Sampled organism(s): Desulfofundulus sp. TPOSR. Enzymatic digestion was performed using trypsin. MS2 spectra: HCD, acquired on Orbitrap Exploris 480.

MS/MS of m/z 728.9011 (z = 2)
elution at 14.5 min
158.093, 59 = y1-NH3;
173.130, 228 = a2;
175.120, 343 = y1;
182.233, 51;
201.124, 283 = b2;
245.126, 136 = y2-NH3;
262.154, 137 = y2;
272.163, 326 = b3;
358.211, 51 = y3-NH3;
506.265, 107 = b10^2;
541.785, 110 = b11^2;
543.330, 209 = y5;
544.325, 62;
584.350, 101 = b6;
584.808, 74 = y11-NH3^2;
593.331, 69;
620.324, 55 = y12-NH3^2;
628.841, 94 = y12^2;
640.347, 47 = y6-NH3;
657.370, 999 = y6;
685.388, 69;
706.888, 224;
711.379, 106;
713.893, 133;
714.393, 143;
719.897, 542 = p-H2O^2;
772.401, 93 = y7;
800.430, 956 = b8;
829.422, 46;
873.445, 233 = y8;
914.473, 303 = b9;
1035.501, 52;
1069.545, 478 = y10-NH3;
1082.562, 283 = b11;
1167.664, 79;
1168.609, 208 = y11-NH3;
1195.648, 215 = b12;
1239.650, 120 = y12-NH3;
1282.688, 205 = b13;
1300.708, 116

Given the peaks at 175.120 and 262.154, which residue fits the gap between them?
Spacing 87.034 -> serine (S), residue mass 87.032.

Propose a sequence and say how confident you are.
SLAVGRTDNPAISR
Confidence in the match: almost certain

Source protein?
Acetolactate synthase small subunit (SAMN02745219_01103, A0A1M6E5A2, Desulfofundulus thermosubterraneus), residues 32 to 45.